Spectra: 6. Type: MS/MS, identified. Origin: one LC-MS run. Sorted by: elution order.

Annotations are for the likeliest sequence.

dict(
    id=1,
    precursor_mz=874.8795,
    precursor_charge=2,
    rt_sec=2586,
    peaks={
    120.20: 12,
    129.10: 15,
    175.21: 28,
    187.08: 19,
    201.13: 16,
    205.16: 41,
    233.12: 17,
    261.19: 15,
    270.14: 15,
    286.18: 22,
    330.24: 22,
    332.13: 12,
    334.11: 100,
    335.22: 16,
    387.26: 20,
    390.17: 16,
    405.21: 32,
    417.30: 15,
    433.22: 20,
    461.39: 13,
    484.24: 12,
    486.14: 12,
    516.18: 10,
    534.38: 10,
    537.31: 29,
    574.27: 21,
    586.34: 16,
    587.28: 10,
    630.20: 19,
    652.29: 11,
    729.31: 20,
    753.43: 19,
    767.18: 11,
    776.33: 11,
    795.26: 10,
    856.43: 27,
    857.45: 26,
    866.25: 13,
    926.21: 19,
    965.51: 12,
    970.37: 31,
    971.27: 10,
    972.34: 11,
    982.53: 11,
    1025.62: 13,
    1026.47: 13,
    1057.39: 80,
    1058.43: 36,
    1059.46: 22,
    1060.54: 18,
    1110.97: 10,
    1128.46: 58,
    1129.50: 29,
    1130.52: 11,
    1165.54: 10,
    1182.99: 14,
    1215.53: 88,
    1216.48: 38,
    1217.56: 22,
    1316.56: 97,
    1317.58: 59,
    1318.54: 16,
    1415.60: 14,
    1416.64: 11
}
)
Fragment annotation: 175.21 (y1 +R); 390.17 (y3 +QS); 537.31 (y4 +F); 652.29 (y5 +D); 753.43 (y6 +T); 856.43 (y7 +C); 970.37 (y8 +N); 1057.39 (y9 +S); 1128.46 (y10 +A); 1215.53 (y11 +S); 1316.56 (y12 +T); 1415.60 (y13 +V); 205.16 (b2 +FG); 334.11 (b3 +E); 433.22 (b4 +V); 534.38 (b5 +T); 187.08 (b2-H2O); 516.18 (b5-H2O); 405.21 (a4); 971.27 (y8 iso1); 1058.43 (y9 iso1); 1129.50 (y10 iso1); 1216.48 (y11 iso1); 1317.58 (y12 iso1); 1416.64 (y13 iso1)
Proposed sequence: FGEVTSASNCTDFQSR - 90%
Observed mass: 1747.744 Da

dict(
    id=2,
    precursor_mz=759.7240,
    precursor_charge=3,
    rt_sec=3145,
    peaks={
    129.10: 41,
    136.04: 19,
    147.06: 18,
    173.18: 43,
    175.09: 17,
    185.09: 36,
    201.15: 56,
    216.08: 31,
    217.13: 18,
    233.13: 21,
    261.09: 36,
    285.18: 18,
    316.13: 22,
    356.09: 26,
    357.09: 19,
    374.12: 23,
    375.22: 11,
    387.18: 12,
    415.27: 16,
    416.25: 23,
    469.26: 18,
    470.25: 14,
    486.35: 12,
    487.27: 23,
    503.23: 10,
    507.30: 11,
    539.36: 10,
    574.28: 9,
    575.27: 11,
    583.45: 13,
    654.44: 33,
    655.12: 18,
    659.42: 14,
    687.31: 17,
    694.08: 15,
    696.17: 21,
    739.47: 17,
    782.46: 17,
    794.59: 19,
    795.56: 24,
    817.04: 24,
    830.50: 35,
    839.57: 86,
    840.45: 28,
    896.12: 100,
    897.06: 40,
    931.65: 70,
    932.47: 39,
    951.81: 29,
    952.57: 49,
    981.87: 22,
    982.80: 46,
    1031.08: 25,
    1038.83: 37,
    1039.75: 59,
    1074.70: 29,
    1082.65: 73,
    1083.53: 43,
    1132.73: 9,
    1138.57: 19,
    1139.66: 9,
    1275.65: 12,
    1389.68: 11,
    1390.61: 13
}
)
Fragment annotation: 147.06 (y1 +K); 507.30 (y4 +CKE); 654.44 (y5 +F); 782.46 (y6 +Q); 1138.57 (y10); 1275.65 (y11 +H); 1390.61 (y12 +D); 696.17 (y12++); 839.57 (y15++ +SIS); 896.12 (y16++ +I); 931.65 (y17++ +A); 981.87 (y18++ +T); 655.12 (y18+++); 1038.83 (y19++ +N); 1082.65 (y20++ +S); 201.15 (b2 +IS); 416.25 (b4 +NT); 487.27 (b5 +A); 687.31 (b7 +IS); 129.10 (y1-H2O); 387.18 (y3-NH3); 469.26 (b5-H2O); 173.18 (a2); 659.42 (a7); 739.47 (y13++ or b15-H2O++)
Proposed sequence: ISNTAISISDHTALAQFCKEK - 90%
Observed mass: 2276.150 Da

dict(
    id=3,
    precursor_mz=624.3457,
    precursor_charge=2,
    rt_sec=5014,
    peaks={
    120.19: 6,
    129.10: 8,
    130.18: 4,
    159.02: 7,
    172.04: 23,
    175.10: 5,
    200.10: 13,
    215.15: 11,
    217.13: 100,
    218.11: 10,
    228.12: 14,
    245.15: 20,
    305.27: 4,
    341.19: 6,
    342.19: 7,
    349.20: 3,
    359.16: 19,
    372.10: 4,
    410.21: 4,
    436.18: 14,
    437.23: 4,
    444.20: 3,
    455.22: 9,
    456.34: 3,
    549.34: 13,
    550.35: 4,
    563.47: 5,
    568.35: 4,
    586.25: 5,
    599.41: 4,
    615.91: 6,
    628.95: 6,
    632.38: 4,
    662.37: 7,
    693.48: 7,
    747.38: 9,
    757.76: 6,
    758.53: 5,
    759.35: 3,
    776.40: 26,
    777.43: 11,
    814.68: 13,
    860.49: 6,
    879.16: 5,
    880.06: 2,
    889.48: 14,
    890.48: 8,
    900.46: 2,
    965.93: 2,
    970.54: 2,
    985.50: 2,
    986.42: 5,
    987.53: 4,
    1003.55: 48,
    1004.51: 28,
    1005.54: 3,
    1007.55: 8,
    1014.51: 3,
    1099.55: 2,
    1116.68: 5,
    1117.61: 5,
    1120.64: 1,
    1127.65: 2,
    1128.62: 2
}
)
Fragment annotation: 349.20 (y3 +VCK); 436.18 (y4 +S); 549.34 (y5 +L); 662.37 (y6 +I); 776.40 (y7 +N); 889.48 (y8 +I); 1003.55 (y9 +N); 1116.68 (y10 +I); 245.15 (b2 +MI); 359.16 (b3 +N); 586.25 (b5 +IN); 129.10 (y1-H2O); 985.50 (y9-H2O); 986.42 (y9-NH3); 228.12 (b2-NH3); 341.19 (b3-H2O); 342.19 (b3-NH3); 455.22 (b4-NH3); 568.35 (b5-H2O); 217.13 (a2); 444.20 (a4); 437.23 (y4 iso1); 456.34 (b4-NH3 iso1); 550.35 (y5 iso1); 777.43 (y7 iso1); 890.48 (y8 iso1); 987.53 (y9-NH3 iso1); 1004.51 (y9 iso1); 1117.61 (y10 iso1)
Proposed sequence: MININILSVCK - 90%
Observed mass: 1246.677 Da

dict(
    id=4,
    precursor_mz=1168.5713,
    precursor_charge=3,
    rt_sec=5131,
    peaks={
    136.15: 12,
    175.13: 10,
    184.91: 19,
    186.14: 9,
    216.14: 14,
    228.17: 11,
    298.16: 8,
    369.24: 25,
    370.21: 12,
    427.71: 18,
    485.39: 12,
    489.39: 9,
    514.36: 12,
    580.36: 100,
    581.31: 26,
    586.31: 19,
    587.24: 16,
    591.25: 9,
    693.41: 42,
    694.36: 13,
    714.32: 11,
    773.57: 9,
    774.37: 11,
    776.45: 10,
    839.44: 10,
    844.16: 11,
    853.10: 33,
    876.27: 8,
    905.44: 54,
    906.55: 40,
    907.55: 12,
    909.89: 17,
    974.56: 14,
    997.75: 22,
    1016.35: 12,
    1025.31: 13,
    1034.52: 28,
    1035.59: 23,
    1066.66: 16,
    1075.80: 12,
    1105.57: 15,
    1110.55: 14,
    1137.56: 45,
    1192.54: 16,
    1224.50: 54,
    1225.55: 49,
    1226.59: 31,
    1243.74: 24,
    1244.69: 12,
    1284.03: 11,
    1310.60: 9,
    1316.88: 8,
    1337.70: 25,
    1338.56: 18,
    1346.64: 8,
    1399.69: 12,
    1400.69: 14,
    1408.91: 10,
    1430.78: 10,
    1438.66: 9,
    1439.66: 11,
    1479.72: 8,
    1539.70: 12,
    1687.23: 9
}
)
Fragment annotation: 175.13 (y1 +R); 369.24 (y3 +PP); 580.36 (y5 +PN); 693.41 (y6 +I); 1034.52 (y9 +EPD); 1137.56 (y10 +C); 1224.50 (y11 +S); 1337.70 (y12 +L); 1438.66 (y13 +T); 1539.70 (y14 +T); 1400.69 (y26++); 228.17 (b2 +VQ); 591.25 (b5 +AEY); 853.10 (b16++); 909.89 (b17++ +I); 774.37 (b7-H2O); 844.16 (y15++ or b16-H2O++); 905.44 (y8 or b8); 136.15 (Y immonium); 581.31 (y5 iso1); 694.36 (y6 iso1); 1035.59 (y9 iso1); 1225.55 (y11 iso1); 1338.56 (y12 iso1)
Proposed sequence: VQAEYNSIKGTPSEAEIFTTLSCEPDIPNPPR - 90%
Observed mass: 3502.692 Da

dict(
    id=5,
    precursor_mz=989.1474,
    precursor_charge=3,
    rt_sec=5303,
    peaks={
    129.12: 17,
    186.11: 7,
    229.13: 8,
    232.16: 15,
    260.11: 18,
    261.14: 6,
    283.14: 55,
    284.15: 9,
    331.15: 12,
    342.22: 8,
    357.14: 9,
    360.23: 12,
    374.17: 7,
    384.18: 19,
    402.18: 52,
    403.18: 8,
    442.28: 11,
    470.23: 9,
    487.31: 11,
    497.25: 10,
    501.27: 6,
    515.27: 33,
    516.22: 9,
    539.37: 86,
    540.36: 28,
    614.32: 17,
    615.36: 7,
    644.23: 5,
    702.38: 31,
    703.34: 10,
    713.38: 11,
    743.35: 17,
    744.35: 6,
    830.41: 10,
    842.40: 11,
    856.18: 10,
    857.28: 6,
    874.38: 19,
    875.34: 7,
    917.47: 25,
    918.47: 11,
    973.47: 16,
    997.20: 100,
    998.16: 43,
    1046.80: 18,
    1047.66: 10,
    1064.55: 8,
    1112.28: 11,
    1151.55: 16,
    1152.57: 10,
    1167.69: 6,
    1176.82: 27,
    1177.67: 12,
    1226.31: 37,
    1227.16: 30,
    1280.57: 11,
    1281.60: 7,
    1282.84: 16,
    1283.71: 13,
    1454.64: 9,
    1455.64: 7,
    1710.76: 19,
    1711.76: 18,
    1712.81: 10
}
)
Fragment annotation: 232.16 (y2 +GR); 442.28 (y4 +PL); 539.37 (y5 +P); 702.38 (y6 +Y); 830.41 (y7 +Q); 917.47 (y8 +S); 1064.55 (y9 +F); 1151.55 (y10 +S); 1280.57 (y11 +E); 1710.76 (y15); 856.18 (y15++); 997.20 (y18++ +PGK); 1046.80 (y19++ +V); 1112.28 (y20++ +M); 1176.82 (y21++ +E); 1226.31 (y22++ +V); 1282.84 (y23++ +I); 260.11 (b3 +SGD); 331.15 (b4 +A); 402.18 (b5 +A); 515.27 (b6 +I); 614.32 (b7 +V); 743.35 (b8 +E); 874.38 (b9 +M); 973.47 (b10 +V); 1167.69 (y21-H2O++); 384.18 (b5-H2O); 497.25 (b6-H2O); 374.17 (a5); 487.31 (b10++ or a6); 403.18 (b5 iso1); 516.22 (b6 iso1); 540.36 (y5 iso1); 615.36 (b7 iso1); 703.34 (y6 iso1); 744.35 (b8 iso1); 875.34 (b9 iso1); 918.47 (y8 iso1); 1152.57 (y10 iso1); 1281.60 (y11 iso1); 1711.76 (y15 iso1)
Proposed sequence: SGDAAIVEMVPGKPMCVESFSQYPPLGR - 90%
Observed mass: 2964.420 Da

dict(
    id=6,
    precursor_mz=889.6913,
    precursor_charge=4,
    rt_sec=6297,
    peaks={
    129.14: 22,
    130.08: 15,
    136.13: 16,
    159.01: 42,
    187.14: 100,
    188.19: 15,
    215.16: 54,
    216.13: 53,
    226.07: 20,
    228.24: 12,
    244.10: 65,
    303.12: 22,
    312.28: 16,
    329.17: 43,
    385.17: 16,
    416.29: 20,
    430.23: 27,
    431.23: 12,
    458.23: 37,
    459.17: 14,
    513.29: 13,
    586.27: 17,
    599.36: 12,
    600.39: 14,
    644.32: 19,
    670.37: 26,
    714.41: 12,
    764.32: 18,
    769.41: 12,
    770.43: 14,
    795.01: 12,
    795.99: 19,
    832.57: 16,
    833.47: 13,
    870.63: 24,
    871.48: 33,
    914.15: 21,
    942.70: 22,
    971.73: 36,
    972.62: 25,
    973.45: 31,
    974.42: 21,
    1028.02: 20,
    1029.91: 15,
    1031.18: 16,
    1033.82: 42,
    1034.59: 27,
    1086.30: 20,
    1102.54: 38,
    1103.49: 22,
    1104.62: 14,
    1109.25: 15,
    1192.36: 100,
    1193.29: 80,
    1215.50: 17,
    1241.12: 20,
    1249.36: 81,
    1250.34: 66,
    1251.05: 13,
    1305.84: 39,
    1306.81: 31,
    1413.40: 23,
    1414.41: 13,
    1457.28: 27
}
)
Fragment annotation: 670.37 (y6); 769.41 (y7 +V); 385.17 (y7++); 870.63 (y8 +T); 973.45 (y9 +C); 1102.54 (y10 +E); 1215.50 (y11 +L); 1029.91 (y18++); 1086.30 (y19++ +L); 1192.36 (y21++ +PD); 1249.36 (y22++ +N); 1305.84 (y23++ +I); 1413.40 (y25++ +SQ); 971.73 (y26+++ +S); 1033.82 (y27+++ +W); 215.16 (b2 +TL); 329.17 (b3 +N); 458.23 (b4 +E); 644.32 (b5 +W); 129.14 (y1-H2O); 714.41 (b6-NH3); 187.14 (a2); 430.23 (a4); 159.01 (W immonium); 459.17 (b4 iso1); 974.42 (y9 iso1); 1103.49 (y10 iso1)
Proposed sequence: TLNEWSSQINPDLVREFPDVLECTVSHAVEK - 90%
Observed mass: 3554.736 Da

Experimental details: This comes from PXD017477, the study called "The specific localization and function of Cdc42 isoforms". Sample organism: Homo sapiens. GFP-Trap pull-down from transfected HEK cell lysates, on-bead trypsin/LysC digestion, C18 StageTip desalting; nanoLC C18 50 cm, 100 min gradient, Orbitrap Fusion with HCD and ion-trap MS/MS; Sequest HT/Proteome Discoverer search results (.msf). Conditions of this sample: strain: HEK; material: cell lysate; extract: GFP-Trap immunoprecipitation, on-bead trypsin/LysC digest; time: 2 days after transfection. Proteolysis was carried out with trypsin. Fragmentation: HCD; instrument: Orbitrap Fusion. Fragment m/z values are accurate only to about 0.5.